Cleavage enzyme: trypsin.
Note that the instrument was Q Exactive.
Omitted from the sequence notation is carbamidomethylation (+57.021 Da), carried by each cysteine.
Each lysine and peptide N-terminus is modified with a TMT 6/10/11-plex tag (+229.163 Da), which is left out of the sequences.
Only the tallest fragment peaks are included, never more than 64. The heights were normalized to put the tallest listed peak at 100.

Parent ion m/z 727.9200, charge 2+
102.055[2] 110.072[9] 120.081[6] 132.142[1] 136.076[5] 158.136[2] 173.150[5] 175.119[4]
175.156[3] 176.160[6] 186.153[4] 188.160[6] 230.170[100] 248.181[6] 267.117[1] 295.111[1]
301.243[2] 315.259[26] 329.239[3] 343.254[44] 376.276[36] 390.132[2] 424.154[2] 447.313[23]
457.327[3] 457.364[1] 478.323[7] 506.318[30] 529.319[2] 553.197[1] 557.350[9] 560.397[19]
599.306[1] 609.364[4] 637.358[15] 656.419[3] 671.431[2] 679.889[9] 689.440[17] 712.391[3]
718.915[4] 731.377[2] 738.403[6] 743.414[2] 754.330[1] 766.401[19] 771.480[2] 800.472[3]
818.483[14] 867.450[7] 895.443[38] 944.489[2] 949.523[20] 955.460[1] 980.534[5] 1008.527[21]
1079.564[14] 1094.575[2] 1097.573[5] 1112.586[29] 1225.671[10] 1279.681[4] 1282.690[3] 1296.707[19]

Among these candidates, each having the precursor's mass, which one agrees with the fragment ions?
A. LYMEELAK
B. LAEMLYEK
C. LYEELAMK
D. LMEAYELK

Selected: A, LYMEELAK. b and y ions matched in the spectrum: 14 for A, 4 for B, 6 for C and 4 for D.

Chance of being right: 99%
Fragment assignments:
ion	m/z
Imm-E	102.055
Imm-Y	136.076
cleaved tag	230.170
internal-YM-CO	267.117
internal-YM	295.111
a1+	315.259
b1+	343.254
y1+	376.276
internal-MEE	390.132
internal-YME	424.154
y2+	447.313
a2+	478.323
b2+	506.318
internal-YMEE	553.197
y3+	560.397
a3+	609.364
b3+	637.358
y4-H2O+	671.431
y4+	689.440
p-H2O++	718.915
a4+	738.403
b4+	766.401
y5-H2O+	800.472
y5+	818.483
a5+	867.450
b5+	895.443
y6+	949.523
a6+	980.534
b6+	1008.527
b7+	1079.564
y7-H2O+	1094.575
y7+	1112.586